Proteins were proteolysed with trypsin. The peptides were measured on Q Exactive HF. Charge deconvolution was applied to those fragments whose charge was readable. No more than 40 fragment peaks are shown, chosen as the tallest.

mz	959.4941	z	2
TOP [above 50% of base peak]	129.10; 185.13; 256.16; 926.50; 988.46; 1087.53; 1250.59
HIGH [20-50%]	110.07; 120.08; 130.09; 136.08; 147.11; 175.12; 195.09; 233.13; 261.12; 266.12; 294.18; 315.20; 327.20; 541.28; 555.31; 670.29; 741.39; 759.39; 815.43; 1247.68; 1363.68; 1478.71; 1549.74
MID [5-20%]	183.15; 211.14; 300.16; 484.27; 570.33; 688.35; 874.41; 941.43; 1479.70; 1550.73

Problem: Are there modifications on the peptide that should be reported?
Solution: No modifications to list.

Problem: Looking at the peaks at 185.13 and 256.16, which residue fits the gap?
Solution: The interval measures 71.03 and matches alanine (A), residue mass 71.04.

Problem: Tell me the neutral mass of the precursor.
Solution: Neutral mass = 2 × (m/z − 1.00728) = 1916.974 Da.

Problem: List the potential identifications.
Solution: LAALADLYVNDAFGTAHR (99%)

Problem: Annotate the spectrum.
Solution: imm. H = 110.07 | imm. F = 120.08 | imm. Y = 136.08 | y1 = 175.12 | b2 = 185.13 | b3 = 256.16 | int. LAD = 300.16 | int. AALA = 327.20 | y5 = 541.28 | b6 = 555.31 | y6 = 688.35 | y7-H2O = 741.39 | y7 = 759.39 | y8 = 874.41 | y9 = 988.46 | y10 = 1087.53 | y11 = 1250.59 | y12 = 1363.68 | y13 = 1478.71 | y14 = 1549.74